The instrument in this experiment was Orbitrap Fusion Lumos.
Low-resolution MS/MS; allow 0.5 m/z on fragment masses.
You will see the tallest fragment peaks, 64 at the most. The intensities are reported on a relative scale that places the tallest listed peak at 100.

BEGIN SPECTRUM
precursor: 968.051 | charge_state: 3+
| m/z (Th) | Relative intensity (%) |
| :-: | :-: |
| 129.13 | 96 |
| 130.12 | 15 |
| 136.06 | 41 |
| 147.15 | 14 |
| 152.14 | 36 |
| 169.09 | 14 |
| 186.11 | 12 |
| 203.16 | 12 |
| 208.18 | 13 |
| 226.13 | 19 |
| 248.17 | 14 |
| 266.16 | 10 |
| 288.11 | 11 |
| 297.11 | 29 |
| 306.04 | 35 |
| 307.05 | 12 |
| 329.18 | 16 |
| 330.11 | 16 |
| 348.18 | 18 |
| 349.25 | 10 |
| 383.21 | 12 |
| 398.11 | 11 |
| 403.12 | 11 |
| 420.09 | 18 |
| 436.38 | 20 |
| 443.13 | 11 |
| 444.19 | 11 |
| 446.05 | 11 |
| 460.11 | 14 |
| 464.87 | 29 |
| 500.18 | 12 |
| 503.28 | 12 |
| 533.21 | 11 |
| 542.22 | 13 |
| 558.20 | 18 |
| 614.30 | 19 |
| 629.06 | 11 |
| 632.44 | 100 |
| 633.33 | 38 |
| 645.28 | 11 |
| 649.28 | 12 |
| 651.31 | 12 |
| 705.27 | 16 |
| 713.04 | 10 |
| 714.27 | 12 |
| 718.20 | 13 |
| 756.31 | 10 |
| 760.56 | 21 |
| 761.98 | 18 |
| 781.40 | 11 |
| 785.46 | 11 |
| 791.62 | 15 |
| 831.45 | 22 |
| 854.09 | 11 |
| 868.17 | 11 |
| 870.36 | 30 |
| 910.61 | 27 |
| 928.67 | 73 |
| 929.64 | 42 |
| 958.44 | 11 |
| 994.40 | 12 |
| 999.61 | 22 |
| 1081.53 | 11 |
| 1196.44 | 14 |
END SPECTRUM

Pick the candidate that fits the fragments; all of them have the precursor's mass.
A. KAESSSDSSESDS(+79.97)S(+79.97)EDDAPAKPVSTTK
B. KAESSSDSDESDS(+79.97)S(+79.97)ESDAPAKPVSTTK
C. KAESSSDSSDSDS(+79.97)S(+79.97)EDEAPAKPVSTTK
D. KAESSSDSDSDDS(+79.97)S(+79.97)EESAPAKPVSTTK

The answer is KAESSSDSSDSDS(+79.97)S(+79.97)EDEAPAKPVSTTK, option C. Count the b and y ions that match: 16 for A, 16 for B, 19 for C and 17 for D.

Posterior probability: 0.90
Peak identities:
147.15 y1 +K
248.17 y2 +T
436.38 y4 +ST
632.44 y6 +PV
760.56 y7 +K
831.45 y8 +A
928.67 y9 +P
464.87 y9^2+
999.61 y10 +A
854.09 y15^2+
329.18 b3 +KAE
503.28 b5 +SS
705.27 b7 +SD
994.40 b10 +SSD
1081.53 b11 +S
1196.44 b12 +D
129.13 y1-H2O
910.61 y9-H2O
781.40 b15-H3PO4^2+
633.33 y6 isotope
929.64 y9 isotope